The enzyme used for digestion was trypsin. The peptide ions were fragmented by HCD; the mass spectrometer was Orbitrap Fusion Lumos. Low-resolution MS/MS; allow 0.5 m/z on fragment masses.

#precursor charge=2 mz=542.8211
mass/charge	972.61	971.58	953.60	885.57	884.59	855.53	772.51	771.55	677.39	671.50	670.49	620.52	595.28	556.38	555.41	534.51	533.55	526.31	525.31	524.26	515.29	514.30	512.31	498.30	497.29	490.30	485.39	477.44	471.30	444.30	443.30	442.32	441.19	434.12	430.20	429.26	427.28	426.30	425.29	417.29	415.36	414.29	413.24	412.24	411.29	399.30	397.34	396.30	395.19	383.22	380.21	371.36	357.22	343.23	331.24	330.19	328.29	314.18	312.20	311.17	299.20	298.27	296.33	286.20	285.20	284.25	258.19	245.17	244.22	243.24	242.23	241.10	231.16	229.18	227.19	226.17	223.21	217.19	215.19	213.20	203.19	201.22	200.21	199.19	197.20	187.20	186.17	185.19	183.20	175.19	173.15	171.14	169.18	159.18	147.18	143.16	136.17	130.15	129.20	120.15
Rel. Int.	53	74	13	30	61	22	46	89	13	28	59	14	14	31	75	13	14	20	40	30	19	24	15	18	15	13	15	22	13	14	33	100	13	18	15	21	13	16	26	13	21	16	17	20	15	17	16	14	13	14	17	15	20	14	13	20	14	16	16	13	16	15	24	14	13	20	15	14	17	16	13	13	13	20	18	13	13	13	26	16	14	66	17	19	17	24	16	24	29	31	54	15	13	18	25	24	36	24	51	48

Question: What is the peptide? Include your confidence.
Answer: ISLTDIPGLR
Chance of being right: 99%

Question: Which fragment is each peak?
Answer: 173.15 a2 | 175.19 y1 | 183.20 b2-H2O | 201.22 b2 | 286.20 a3 | 296.33 b3-H2O | 314.18 b3 | 328.29 y3-NH3 | 397.34 b4-H2O | 415.36 b4 | 425.29 y4-NH3 | 442.32 y4 | 443.30 y4 isotope | 512.31 b5-H2O | 555.41 y5 | 556.38 y5 isotope | 670.49 y6 | 671.50 y6 isotope | 771.55 y7 | 772.51 y7 isotope | 884.59 y8 | 885.57 y8 isotope | 953.60 y9-H2O | 971.58 y9 | 972.61 y9 isotope

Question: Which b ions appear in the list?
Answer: b2, b3 and b4.